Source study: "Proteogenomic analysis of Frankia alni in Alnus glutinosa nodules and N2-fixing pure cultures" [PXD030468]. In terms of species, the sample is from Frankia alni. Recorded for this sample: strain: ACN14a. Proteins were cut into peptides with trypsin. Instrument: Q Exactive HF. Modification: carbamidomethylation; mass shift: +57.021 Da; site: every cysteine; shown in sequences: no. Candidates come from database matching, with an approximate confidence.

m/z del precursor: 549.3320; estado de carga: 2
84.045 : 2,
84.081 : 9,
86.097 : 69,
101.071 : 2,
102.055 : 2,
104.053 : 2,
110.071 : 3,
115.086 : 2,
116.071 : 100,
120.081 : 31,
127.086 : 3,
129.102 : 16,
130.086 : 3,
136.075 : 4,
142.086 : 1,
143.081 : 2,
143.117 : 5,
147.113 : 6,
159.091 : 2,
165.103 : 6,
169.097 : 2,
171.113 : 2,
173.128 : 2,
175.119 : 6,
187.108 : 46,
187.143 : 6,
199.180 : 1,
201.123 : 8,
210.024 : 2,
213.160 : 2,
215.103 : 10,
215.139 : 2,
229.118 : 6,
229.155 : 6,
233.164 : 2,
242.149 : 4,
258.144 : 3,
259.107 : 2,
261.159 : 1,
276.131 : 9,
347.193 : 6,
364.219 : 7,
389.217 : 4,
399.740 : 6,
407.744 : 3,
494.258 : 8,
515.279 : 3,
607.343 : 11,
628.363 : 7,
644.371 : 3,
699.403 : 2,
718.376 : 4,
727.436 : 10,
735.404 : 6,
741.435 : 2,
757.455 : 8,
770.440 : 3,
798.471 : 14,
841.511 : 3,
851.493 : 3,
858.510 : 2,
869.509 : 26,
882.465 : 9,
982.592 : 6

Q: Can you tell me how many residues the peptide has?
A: Residues: 11.

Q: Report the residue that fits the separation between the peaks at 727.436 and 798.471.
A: It works out to 71.035, which fits alanine (A) (residue mass 71.037).

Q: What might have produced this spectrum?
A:
- KSLADIVAALP [0.99]

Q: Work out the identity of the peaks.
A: imm K-NH3 84.081 | imm L/I 86.097 | int(AA-CO) 115.086 | y1 116.071 | int(AA) 143.081 | int(VA-CO) 143.117 | int(VA) 171.113 | int(SL-CO) 173.128 | int(SL) 201.123 | int(IV) 213.160 | int(DI) 229.118 | y2 229.155 | int(VAA) 242.149 | b5(2+) 258.144 | b7(2+) 364.219 | b8(2+) 399.740 | b5 515.279 | b6 628.363 | b7 727.436 | b8 798.471 | a9 841.511 | b9-H2O 851.493 | b9 869.509 | b10 982.592

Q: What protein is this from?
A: Coproheme decarboxylase (chdC, Q0RNY3), residues 227 to 237.

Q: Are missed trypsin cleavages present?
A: missed=1; after K1.

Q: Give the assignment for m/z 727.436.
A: The identity of the m/z 727.436 peak is b7: the first 7 residues (KSLADIV), charge 1+.

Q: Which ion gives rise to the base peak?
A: The annotation at m/z 116.071 is y1, which stands for the last residue (P), charge 1+.